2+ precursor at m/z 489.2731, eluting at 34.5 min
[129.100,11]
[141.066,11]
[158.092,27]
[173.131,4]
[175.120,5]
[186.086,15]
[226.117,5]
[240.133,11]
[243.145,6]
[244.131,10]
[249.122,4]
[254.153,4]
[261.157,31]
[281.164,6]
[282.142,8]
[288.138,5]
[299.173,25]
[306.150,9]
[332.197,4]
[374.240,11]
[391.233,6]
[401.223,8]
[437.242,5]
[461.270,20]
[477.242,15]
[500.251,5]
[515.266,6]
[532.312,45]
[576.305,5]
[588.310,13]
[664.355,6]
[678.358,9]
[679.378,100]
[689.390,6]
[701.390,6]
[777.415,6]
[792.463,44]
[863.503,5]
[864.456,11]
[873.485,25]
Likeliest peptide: NALFASLNK
Reliability: 99%
Mods: none
Error: -2.6 ppm
Explained intensity: 65%
Cleavages seen: 7 of 8
Neutral mass: 976.532 Da
Residues whose order the peaks leave open: N8-K9
Identified fragments: 158.092 is a2 | 186.086 is b2 | 243.145 is y2-18 | 244.131 is y2-17 | 261.157 is y2 | 281.164 is b3-18 | 282.142 is b3-17 | 299.173 is b3 | 332.197 is internal ALF | 374.240 is y3 | 461.270 is y4 | 500.251 is b5-17 | 532.312 is y5 | 679.378 is y6 | 792.463 is y7 | 863.503 is y8

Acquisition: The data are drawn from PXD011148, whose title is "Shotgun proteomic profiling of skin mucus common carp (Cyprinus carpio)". Sample source (organism): Cyprinus carpio. Recorded for this sample: material: skin mucus; treatment: non-exposed control; group: non-exposed control. Proteolytic enzyme: trypsin. Instrument | TripleTOF 5600.